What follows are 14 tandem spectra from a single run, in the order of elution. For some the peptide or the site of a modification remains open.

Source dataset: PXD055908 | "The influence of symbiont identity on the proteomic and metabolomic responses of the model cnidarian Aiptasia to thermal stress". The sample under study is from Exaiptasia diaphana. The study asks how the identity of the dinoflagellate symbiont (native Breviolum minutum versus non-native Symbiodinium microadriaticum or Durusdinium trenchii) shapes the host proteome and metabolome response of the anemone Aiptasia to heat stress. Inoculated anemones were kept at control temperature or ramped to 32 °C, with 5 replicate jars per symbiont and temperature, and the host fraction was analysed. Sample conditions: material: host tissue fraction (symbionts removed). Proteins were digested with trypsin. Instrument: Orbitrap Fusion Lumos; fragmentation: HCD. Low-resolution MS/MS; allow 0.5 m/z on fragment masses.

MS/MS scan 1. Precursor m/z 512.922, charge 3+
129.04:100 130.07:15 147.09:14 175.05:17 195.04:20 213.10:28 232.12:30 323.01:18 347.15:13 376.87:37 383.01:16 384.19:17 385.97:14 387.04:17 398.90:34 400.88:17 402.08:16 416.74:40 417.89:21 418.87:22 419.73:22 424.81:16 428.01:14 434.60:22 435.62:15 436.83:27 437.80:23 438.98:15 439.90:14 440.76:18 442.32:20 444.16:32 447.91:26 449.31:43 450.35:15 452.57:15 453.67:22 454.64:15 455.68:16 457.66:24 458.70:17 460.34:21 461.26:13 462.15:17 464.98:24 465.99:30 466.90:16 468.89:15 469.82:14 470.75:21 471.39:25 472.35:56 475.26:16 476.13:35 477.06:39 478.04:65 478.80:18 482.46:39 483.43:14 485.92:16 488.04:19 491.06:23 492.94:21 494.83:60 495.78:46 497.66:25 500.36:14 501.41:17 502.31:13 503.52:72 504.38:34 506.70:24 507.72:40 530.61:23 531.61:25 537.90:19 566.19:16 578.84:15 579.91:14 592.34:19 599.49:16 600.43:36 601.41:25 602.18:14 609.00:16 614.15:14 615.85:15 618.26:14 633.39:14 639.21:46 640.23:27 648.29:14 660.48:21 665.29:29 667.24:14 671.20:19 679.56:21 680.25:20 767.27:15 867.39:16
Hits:
- [Carbamidomethyl]-MKQEPVKYEDGR	toss-up, 50%
- MKQE[Carbamidomethyl]PVKYEDGR	long shot, 15%
- MK[Carbamidomethyl]QEPVKYEDGR	long shot, 5%
- none of these	long shot, 30%
Localization is not certain.
Interpreted peaks for the first candidate:
* 175.05 = y(1)
* 232.12 = y(2)
* 347.15 = y(3)
* 384.19 = y(6)²⁺
* 476.13 = y(4)
* 482.46 = y(8)²⁺
* 639.21 = y(5)
* 671.20 = b(5)
* 767.27 = y(6)

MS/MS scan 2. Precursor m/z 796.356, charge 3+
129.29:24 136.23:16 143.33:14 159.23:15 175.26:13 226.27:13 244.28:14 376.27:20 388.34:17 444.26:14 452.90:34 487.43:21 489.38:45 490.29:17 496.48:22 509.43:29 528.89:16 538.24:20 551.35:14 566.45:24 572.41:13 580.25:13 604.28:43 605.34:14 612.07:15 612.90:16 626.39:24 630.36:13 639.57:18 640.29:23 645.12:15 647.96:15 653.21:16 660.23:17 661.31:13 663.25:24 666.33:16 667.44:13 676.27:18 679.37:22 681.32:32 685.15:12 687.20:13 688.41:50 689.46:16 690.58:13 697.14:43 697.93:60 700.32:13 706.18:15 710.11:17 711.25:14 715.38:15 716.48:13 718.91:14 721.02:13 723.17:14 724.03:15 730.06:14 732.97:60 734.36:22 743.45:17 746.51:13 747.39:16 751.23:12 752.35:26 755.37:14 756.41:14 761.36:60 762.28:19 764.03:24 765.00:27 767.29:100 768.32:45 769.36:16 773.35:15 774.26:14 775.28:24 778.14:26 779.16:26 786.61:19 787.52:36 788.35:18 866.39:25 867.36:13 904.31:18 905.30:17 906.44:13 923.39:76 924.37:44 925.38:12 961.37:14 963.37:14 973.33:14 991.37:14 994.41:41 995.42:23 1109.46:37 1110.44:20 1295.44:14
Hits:
- [Carbamidomethyl]-GIHGEHSESTGEDAGVYDISNR	long shot, 30%
- GIH[Carbamidomethyl]GEHSESTGEDAGVYDISNR	long shot, 25%
- GIHGE[Carbamidomethyl]HSESTGEDAGVYDISNR	long shot, 10%
- GIHGEH[Carbamidomethyl]SESTGEDAGVYDISNR	long shot, 5%
- none of these	long shot, 30%
Localization is not certain.
Interpreted peaks for the first candidate:
* 376.27 = y(3)
* 388.34 = b(7)²⁺
* 452.90 = b(8)²⁺
* 489.38 = y(4)
* 490.29 = y(4) 13C
* 604.28 = y(5)
* 605.34 = y(5) 13C
* 660.23 = a(6)
* 688.41 = b(6) or b(13)-H2O²⁺
* 697.14 = b(13)²⁺
* 732.97 = b(14)²⁺
* 761.36 = b(15)²⁺
* 767.29 = y(6)
* 768.32 = y(6) 13C
* 775.28 = b(7)
* 866.39 = y(7)
* 867.36 = y(7) 13C
* 904.31 = b(8)
* 923.39 = y(8)
* 924.37 = y(8) 13C
* 963.37 = a(9)
* 973.33 = b(9)-H2O
* 991.37 = b(9)
* 994.41 = y(9)
* 995.42 = y(9) 13C
* 1109.46 = y(10)
* 1110.44 = y(10) 13C
* 1295.44 = y(12)

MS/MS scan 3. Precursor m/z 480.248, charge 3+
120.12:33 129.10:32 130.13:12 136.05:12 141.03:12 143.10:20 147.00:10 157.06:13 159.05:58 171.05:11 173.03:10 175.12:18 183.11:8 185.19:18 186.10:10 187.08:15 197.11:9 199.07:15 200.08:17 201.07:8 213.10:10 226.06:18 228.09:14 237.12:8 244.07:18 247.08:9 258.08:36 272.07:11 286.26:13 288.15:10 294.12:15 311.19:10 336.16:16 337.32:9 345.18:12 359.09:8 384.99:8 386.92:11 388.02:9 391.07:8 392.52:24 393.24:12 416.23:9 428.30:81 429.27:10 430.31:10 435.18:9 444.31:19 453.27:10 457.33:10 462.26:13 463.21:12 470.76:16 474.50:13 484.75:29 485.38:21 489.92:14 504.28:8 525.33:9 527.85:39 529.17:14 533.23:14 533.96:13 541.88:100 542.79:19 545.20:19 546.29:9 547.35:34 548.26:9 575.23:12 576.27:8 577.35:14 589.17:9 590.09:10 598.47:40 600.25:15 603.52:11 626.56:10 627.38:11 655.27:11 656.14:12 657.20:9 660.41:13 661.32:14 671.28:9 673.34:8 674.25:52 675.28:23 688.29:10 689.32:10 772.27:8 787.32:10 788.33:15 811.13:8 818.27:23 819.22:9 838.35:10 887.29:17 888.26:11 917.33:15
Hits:
- SVVVHVGE[Carbamidomethyl]DDLGR	likely, 70%
- none of these	long shot, 30%
Interpreted peaks:
* 159.05 = a(2)
* 175.12 = y(1)
* 187.08 = b(2)
* 258.08 = a(3)
* 286.26 = b(3)
* 311.19 = b(6)²⁺
* 345.18 = y(3)
* 504.28 = b(5)-H2O
* 527.85 = y(9)²⁺
* 575.23 = y(5)
* 577.35 = y(10)²⁺
* 818.27 = y(7)
* 819.22 = y(7) 13C
* 917.33 = y(8)

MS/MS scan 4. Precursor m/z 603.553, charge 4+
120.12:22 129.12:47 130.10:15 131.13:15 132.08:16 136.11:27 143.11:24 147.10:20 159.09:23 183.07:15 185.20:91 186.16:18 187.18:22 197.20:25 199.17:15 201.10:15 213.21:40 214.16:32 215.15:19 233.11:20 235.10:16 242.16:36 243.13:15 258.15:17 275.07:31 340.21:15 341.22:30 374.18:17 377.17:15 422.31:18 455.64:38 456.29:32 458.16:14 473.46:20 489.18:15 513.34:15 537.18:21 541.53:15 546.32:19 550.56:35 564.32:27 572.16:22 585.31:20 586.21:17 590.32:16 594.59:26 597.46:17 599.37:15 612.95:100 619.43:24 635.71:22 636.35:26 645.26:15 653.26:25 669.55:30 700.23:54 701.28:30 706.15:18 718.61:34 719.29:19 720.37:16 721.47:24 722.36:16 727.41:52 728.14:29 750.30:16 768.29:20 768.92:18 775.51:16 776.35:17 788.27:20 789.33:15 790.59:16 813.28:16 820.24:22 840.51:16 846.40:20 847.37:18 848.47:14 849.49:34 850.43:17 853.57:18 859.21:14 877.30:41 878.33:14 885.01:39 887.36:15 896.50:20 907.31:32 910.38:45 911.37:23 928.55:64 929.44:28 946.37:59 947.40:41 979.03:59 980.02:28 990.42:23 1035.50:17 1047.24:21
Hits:
- VLQLTSAEENKGDDPLYDM[Oxidation]KK with an M+1 precursor	near certain, 99%
Mods: oxidation on M19 | Chemical formula: C103H168N26O38S | Calculated monoisotopic mass: 2409.1734 Da | Intensity explained: 31% | Bond coverage: 15 of 20 | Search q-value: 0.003 | Protein's organism: Exaiptasia diaphana
Interpreted peaks:
* 129.12 = y(1)-H2O
* 136.11 = immonium Y
* 147.10 = y(1)
* 185.20 = a(2)
* 213.21 = b(2)
* 275.07 = y(2)
* 341.22 = b(3)
* 422.31 = y(3)
* 455.64 = y(7)²⁺
* 537.18 = y(4)
* 599.37 = y(10)²⁺
* 635.71 = b(12)²⁺
* 700.23 = y(5)
* 701.28 = y(5) 13C
* 813.28 = y(6)
* 849.49 = y(14)²⁺
* 885.01 = y(15)²⁺
* 910.38 = y(7)
* 911.37 = y(7) 13C
* 928.55 = y(16)²⁺
* 979.03 = y(17)²⁺
* 1035.50 = y(18)²⁺

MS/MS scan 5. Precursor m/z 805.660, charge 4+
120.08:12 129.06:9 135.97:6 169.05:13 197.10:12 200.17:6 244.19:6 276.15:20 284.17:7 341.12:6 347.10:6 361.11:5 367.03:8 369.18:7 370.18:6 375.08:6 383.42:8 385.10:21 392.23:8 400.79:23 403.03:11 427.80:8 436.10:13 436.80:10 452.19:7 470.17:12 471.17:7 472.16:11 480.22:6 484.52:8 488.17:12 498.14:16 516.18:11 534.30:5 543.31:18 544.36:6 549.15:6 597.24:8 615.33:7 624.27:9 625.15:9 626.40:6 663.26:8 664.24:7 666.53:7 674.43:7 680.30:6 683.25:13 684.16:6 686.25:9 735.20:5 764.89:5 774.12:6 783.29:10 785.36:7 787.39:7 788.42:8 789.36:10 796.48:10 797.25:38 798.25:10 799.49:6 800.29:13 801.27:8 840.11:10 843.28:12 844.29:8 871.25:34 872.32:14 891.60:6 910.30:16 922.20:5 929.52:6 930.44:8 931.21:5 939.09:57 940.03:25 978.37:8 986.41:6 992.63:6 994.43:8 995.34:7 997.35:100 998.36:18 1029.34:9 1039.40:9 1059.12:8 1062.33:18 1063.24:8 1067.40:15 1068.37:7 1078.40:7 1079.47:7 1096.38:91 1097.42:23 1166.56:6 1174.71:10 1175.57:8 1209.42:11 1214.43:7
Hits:
- VRDSNNNAPVFQPTTYSANIDENKPVLSK with an M+1 precursor	near certain, 99%
Mods: none | Chemical formula: C139H220N40O48 | Calculated monoisotopic mass: 3217.6004 Da | Intensity explained: 27% | Bond coverage: 12 of 28 | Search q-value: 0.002 | Protein's organism: Exaiptasia diaphana
Interpreted peaks:
* 120.08 = immonium F
* 129.06 = y(1)-H2O or b(2)²⁺
* 135.97 = immonium Y
* 347.10 = y(3)
* 400.79 = b(7)²⁺
* 436.10 = b(8)²⁺
* 543.31 = y(5)
* 544.36 = y(5) 13C
* 686.25 = b(6)
* 783.29 = b(7)-NH3 or y(21)³⁺
* 785.36 = y(7)
* 789.36 = y(14)²⁺
* 800.29 = b(7)
* 801.27 = b(7) 13C
* 840.11 = y(15)²⁺
* 843.28 = a(8)
* 871.25 = b(8)
* 872.32 = b(8) 13C
* 939.09 = y(17)²⁺
* 1029.34 = y(9)
* 1039.40 = b(19)²⁺ or a(10)
* 1067.40 = b(10)
* 1068.37 = b(10) 13C
* 1174.71 = y(21)²⁺
* 1214.43 = b(11)

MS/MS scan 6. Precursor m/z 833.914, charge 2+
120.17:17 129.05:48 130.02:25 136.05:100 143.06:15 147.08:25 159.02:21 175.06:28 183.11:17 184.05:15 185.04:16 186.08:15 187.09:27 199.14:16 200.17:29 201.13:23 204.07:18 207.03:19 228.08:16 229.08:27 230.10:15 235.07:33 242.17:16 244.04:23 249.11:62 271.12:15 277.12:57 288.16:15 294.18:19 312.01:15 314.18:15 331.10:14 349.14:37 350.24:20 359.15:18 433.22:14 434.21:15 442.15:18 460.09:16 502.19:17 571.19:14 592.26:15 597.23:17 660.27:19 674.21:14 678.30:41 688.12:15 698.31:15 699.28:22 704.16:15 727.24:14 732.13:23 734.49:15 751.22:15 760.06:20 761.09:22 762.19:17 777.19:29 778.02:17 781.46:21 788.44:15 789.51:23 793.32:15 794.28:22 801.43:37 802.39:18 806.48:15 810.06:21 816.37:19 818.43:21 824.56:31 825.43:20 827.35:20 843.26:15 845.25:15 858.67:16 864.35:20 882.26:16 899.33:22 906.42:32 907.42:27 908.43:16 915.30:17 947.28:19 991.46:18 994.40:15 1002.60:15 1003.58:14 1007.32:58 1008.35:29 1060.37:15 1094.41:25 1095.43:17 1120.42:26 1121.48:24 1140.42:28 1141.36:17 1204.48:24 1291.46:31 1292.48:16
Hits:
- IYVGNLTEVTDE[Carbamidomethyl]EK	long shot, 25%
- IYVGNLTEVTD[Carbamidomethyl]EEK	long shot, 25%
- IYVGNLTEVTDEE[Carbamidomethyl]K	long shot, 25%
- none of these	long shot, 25%
Localization is not certain.
Interpreted peaks for the first candidate:
* 129.05 = y(1)-H2O
* 136.05 = immonium Y
* 147.08 = y(1)
* 249.11 = a(2)
* 277.12 = b(2)
* 433.22 = b(4)
* 660.27 = b(6)
* 678.30 = y(5)
* 777.19 = y(6)
* 778.02 = y(6) 13C
* 824.56 = p-H2O²⁺
* 906.42 = y(7)
* 1007.32 = y(8)
* 1008.35 = y(8) 13C
* 1120.42 = y(9)
* 1291.46 = y(11)
* 1292.48 = y(11) 13C

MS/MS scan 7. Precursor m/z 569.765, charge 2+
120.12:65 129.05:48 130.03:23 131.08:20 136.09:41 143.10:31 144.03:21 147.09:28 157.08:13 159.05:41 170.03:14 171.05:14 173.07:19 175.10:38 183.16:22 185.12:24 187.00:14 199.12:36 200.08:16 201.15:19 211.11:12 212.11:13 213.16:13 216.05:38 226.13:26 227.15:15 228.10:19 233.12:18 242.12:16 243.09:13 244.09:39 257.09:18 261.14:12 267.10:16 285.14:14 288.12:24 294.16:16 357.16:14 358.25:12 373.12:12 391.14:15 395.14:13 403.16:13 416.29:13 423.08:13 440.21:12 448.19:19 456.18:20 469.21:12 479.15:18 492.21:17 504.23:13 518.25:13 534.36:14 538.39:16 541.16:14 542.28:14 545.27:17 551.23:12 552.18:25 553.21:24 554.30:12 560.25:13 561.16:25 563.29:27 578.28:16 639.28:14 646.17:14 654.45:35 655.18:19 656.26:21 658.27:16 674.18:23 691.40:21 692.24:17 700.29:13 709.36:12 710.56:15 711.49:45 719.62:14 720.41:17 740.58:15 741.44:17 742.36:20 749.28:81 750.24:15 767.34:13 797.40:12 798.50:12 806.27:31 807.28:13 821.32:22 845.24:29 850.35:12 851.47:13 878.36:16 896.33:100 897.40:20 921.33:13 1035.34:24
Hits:
- [Carbamidomethyl]-C[Carbamidomethyl]DDLVNAFK	long shot, 35%
- none of these	likely, 65%
Interpreted peaks:
* 120.12 = immonium F
* 129.05 = y(1)-H2O
* 147.09 = y(1)
* 294.16 = y(2)
* 448.19 = b(3)
* 479.15 = y(4)
* 578.28 = y(5)
* 691.40 = y(6)
* 806.27 = y(7)
* 807.28 = y(7) 13C
* 845.24 = b(7)
* 921.33 = y(8)

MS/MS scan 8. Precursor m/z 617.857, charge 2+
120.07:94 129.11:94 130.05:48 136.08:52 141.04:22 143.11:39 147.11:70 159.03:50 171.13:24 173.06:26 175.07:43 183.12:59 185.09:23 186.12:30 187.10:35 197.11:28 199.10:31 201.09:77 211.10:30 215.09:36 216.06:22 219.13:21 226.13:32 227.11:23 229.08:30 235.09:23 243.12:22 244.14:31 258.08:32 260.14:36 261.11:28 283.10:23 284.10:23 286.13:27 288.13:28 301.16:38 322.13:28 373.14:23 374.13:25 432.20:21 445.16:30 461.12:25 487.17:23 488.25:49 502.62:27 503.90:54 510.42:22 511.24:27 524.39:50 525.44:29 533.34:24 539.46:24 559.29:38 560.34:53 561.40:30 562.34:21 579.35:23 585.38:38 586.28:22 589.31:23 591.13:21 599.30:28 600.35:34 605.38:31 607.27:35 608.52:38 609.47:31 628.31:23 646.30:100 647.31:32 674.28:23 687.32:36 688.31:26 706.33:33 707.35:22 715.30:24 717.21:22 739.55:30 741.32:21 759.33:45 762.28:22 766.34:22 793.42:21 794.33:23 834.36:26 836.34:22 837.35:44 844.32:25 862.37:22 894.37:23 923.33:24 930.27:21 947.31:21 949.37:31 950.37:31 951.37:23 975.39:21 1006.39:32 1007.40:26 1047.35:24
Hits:
- DLD[Carbamidomethyl]KVSFLLK	likely, 70%
- none of these	long shot, 30%
Interpreted peaks:
* 120.07 = immonium F
* 129.11 = y(1)-H2O
* 147.11 = y(1)
* 201.09 = a(2)
* 211.10 = b(2)-H2O
* 229.08 = b(2)
* 243.12 = y(2)-NH3
* 260.14 = y(2)
* 373.14 = a(3) or y(3)
* 503.90 = y(8)²⁺
* 511.24 = b(4)-H2O
* 560.34 = y(9)²⁺
* 607.27 = y(5)
* 628.31 = b(5)
* 706.33 = y(6)
* 715.30 = b(6)
* 834.36 = y(7) or a(7)
* 862.37 = b(7)
* 975.39 = b(8)
* 1006.39 = y(8)
* 1007.40 = y(8) 13C

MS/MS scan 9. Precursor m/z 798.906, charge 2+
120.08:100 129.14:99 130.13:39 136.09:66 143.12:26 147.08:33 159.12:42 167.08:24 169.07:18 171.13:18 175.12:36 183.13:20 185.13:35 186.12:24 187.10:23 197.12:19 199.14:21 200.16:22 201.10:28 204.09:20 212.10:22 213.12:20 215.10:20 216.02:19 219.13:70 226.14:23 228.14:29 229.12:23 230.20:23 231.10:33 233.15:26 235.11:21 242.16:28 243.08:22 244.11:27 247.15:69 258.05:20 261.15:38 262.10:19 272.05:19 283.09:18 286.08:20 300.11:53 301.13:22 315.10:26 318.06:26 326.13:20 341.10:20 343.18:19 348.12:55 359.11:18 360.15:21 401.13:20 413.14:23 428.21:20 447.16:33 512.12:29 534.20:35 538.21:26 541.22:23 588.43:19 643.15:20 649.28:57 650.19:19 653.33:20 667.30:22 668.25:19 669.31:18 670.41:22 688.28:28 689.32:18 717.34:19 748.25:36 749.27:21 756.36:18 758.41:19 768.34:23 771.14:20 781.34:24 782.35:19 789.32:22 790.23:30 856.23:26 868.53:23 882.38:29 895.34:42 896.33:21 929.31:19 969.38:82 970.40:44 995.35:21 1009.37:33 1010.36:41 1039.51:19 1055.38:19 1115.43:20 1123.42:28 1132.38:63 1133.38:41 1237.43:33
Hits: no peptide assigned

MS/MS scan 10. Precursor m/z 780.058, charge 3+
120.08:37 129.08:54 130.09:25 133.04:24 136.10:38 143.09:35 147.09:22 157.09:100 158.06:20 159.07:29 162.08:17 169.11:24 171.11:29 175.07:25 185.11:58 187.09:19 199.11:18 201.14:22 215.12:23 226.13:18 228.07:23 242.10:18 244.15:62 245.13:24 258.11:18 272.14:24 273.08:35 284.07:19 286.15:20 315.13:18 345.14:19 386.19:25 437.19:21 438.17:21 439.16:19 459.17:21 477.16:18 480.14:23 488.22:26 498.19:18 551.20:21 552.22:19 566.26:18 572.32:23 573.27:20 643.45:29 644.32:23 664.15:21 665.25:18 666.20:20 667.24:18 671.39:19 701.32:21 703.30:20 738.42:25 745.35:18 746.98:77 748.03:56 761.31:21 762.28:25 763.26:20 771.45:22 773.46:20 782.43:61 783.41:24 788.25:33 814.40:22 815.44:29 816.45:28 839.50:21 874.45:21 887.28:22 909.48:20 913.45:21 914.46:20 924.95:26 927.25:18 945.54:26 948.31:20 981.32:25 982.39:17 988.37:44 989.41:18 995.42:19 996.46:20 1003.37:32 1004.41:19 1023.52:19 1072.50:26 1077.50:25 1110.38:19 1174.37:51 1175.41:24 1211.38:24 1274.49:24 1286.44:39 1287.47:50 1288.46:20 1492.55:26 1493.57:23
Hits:
- AISGC[Carbamidomethyl]TAIAPALTENWDKYQK with an M+1 precursor	near certain, 99%
Mods: carbamidomethylation on C5 | Chemical formula: C103H161N27O33S | Calculated monoisotopic mass: 2336.1471 Da | Intensity explained: 30% | Bond coverage: 11 of 20 | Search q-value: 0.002 | Protein's organism: Exaiptasia diaphana
Interpreted peaks:
* 129.08 = y(1)-H2O
* 136.10 = immonium Y
* 147.09 = y(1)
* 157.09 = a(2)
* 159.07 = immonium W
* 185.11 = b(2)
* 244.15 = a(3)
* 258.11 = y(2)-NH3
* 272.14 = b(3)
* 566.26 = y(4)
* 572.32 = b(6)-H2O
* 746.98 = y(12)²⁺
* 782.43 = y(13)²⁺
* 874.45 = y(15)²⁺
* 924.95 = y(16)²⁺
* 981.32 = y(7)
* 982.39 = y(7) 13C
* 1077.50 = y(19)²⁺
* 1110.38 = y(8)
* 1211.38 = y(9)
* 1492.55 = y(12)
* 1493.57 = y(12) 13C

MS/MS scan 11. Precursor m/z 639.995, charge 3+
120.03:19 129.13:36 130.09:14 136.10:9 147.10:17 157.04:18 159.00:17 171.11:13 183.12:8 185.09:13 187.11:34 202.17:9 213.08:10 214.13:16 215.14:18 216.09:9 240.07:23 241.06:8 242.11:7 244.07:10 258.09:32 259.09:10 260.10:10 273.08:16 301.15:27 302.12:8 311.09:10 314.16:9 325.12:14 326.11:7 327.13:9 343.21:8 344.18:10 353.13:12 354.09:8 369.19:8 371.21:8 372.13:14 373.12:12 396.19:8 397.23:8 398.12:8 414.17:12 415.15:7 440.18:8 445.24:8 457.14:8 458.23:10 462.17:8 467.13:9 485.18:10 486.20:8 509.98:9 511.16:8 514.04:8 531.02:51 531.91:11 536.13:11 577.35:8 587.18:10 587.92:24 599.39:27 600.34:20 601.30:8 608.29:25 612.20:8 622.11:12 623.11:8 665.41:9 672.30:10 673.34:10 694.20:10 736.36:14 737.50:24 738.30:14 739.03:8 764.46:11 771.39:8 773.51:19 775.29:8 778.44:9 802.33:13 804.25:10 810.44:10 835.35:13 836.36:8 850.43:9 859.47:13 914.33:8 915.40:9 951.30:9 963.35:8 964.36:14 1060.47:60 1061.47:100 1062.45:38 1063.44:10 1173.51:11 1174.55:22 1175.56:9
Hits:
- [Carbamidomethyl]-EEGMM[Oxidation]LGKIILDGVDPK	likely, 70%
- [Carbamidomethyl]-EEGM[Oxidation]MLGKIILDGVDPK	long shot, 20%
Localization is not certain.
Protein's organism: Exaiptasia diaphana
Interpreted peaks for the first candidate:
* 129.13 = y(1)-H2O
* 147.10 = y(1)
* 187.11 = b(1)
* 244.07 = y(2)
* 258.09 = y(5)²⁺
* 458.23 = y(4)
* 485.18 = y(9)²⁺
* 764.46 = b(6) or y(14)-H2O²⁺
* 771.39 = b(14)-H2O²⁺
* 773.51 = y(14)²⁺
* 802.33 = y(15)²⁺

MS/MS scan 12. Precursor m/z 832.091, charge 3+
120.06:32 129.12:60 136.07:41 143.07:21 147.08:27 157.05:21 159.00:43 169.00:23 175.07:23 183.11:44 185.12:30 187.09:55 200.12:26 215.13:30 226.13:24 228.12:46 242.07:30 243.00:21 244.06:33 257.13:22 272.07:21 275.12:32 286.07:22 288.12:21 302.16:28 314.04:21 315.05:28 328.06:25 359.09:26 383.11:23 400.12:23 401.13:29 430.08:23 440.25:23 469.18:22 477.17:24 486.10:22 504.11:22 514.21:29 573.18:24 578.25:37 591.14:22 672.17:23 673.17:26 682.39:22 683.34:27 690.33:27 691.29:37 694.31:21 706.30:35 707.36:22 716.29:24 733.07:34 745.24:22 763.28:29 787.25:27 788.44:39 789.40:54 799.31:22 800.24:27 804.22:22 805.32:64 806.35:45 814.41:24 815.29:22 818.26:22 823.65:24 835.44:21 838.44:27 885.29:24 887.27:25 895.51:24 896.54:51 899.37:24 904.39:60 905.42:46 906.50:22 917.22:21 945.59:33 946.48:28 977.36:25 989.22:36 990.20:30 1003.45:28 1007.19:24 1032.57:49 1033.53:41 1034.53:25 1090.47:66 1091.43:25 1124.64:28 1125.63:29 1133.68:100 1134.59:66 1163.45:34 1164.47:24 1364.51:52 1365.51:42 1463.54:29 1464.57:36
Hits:
- AGVSDSSVDVIVSNC[Carbamidomethyl]VVNLTSDKK with an M+1 precursor	very likely, 95%
Mods: carbamidomethylation on C15 | Chemical formula: C103H177N29O40S | Calculated monoisotopic mass: 2492.2428 Da | Intensity explained: 36% | Bond coverage: 18 of 23 | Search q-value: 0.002 | Protein's organism: Exaiptasia diaphana
Interpreted peaks:
* 147.08 = y(1)
* 200.12 = a(3)
* 228.12 = b(3)
* 257.13 = y(2)-H2O
* 275.12 = y(2)
* 315.05 = b(4)
* 430.08 = b(5)
* 477.17 = y(4)
* 578.25 = y(5)
* 691.29 = y(6)
* 789.40 = y(14)²⁺ or y(22)³⁺
* 800.24 = b(9)-H2O
* 805.32 = y(7)
* 818.26 = b(9)
* 838.44 = y(15)²⁺
* 899.37 = b(10)-H2O
* 904.39 = y(8)
* 917.22 = b(10)
* 945.59 = y(17)²⁺
* 989.22 = y(18)²⁺
* 1003.45 = y(9)
* 1032.57 = y(19)²⁺
* 1090.47 = y(20)²⁺
* 1124.64 = y(21)-H2O²⁺
* 1133.68 = y(21)²⁺
* 1163.45 = y(10)
* 1164.47 = y(10) 13C
* 1364.51 = y(12)
* 1365.51 = y(12) 13C
* 1463.54 = y(13)

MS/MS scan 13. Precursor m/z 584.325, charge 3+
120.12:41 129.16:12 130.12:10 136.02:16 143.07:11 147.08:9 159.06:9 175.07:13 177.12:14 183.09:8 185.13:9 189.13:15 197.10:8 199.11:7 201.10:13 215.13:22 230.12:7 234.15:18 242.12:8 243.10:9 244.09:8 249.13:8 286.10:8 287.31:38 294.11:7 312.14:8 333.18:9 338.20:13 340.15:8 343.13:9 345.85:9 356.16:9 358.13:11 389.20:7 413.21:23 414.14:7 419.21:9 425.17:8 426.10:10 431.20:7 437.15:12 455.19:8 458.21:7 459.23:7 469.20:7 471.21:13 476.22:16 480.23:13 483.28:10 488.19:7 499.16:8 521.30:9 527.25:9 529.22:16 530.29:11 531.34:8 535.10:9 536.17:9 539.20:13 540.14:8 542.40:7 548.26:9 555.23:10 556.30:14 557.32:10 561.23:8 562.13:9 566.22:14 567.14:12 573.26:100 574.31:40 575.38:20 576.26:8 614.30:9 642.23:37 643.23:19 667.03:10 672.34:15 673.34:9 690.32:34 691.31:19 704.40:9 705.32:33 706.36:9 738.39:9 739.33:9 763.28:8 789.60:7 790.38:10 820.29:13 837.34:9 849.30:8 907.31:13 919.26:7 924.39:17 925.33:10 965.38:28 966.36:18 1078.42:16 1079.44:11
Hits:
- DYLHLPPEIVPSTLR with an M+1 precursor	near certain, 99%
Mods: none | Chemical formula: C81H128N20O23 | Calculated monoisotopic mass: 1748.9461 Da | Intensity explained: 33% | Bond coverage: 9 of 14 | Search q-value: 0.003
Interpreted peaks:
* 136.02 = immonium Y
* 175.07 = y(1)
* 287.31 = y(5)²⁺
* 389.20 = y(3)
* 476.22 = y(4)
* 483.28 = b(8)²⁺
* 529.22 = b(4)
* 555.23 = y(5)-H2O or y(10)²⁺
* 573.26 = y(5)
* 574.31 = y(5) 13C
* 614.30 = a(5)
* 642.23 = b(5)
* 643.23 = b(5) 13C
* 672.34 = y(6)
* 673.34 = y(6) 13C
* 739.33 = b(6)
* 965.38 = b(8)
* 966.36 = b(8) 13C
* 1078.42 = b(9)
* 1079.44 = b(9) 13C

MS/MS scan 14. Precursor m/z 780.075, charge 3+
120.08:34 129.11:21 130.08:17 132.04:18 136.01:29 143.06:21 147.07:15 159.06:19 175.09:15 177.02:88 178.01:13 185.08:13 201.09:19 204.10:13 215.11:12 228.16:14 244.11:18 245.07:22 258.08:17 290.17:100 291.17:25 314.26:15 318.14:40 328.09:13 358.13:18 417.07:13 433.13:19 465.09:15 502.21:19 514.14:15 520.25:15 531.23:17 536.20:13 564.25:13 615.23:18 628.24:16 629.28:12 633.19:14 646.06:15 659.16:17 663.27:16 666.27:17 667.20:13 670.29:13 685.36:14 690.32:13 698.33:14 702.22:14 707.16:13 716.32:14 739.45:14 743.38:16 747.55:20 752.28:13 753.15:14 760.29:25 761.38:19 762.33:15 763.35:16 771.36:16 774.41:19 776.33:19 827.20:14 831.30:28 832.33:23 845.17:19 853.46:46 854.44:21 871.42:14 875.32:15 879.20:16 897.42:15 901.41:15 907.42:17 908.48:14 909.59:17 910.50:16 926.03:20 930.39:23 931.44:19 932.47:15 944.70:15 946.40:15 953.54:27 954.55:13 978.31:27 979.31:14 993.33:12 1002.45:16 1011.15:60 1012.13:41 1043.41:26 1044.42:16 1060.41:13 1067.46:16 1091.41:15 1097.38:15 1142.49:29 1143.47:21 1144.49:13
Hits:
- [Carbamidomethyl]-FLDSLPDDHVVLVATQNVNGK	very likely, 85%
- none of these	long shot, 15%
Mods: carbamidomethylation on the N-terminus | Chemical formula: C103H164N28O34 | Calculated monoisotopic mass: 2337.1965 Da | Intensity explained: 38% | Bond coverage: 16 of 20 | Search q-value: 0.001 | Protein's organism: Exaiptasia diaphana
Interpreted peaks:
* 120.08 = immonium F
* 147.07 = y(1)
* 177.02 = a(1)
* 204.10 = y(2)
* 290.17 = a(2)
* 318.14 = y(3) or b(2)
* 417.07 = y(4)
* 433.13 = b(3)
* 520.25 = b(4)
* 531.23 = y(5)
* 615.23 = b(5)-H2O
* 633.19 = b(5)
* 659.16 = y(6)
* 747.55 = y(14)²⁺
* 760.29 = y(7)
* 831.30 = y(8)
* 853.46 = y(16)²⁺
* 930.39 = y(9)
* 953.54 = y(18)²⁺
* 1011.15 = y(19)²⁺ or b(18)²⁺
* 1043.41 = y(10)
* 1044.42 = y(10) 13C
* 1067.46 = y(20)²⁺
* 1097.38 = b(9)
* 1142.49 = y(11)
* 1143.47 = y(11) 13C